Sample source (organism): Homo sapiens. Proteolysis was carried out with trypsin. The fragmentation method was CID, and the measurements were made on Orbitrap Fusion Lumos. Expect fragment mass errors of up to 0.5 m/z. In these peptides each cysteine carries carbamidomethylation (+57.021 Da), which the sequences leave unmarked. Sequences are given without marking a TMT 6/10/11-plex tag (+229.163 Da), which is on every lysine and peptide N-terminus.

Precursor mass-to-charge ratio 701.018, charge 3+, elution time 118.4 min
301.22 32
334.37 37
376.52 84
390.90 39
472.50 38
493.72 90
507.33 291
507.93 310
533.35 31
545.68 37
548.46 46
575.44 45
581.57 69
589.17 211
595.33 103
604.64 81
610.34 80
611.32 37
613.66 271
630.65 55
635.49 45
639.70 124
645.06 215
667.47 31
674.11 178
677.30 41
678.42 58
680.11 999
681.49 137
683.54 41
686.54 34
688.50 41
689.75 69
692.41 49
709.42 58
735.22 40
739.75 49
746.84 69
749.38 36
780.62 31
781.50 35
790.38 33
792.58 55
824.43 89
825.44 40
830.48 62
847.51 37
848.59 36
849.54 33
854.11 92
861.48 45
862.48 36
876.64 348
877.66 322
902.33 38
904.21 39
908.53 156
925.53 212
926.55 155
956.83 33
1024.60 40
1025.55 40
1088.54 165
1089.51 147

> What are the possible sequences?
VFGFPVHYTDVSNM(ox)SR 0.99

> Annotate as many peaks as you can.
301.22,a1
507.33,b7 2+
533.35,b3
589.17,b8 2+
610.34,y5
611.32,y5 isotope
613.66,y10 2+
639.70,b9 2+
692.41,y6-NH3
709.42,y6
824.43,y7
825.44,y7 isotope
876.64,b6
925.53,y8
926.55,y8 isotope
1088.54,y9

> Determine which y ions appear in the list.
y5, y6, y7, y8, y9 and y10.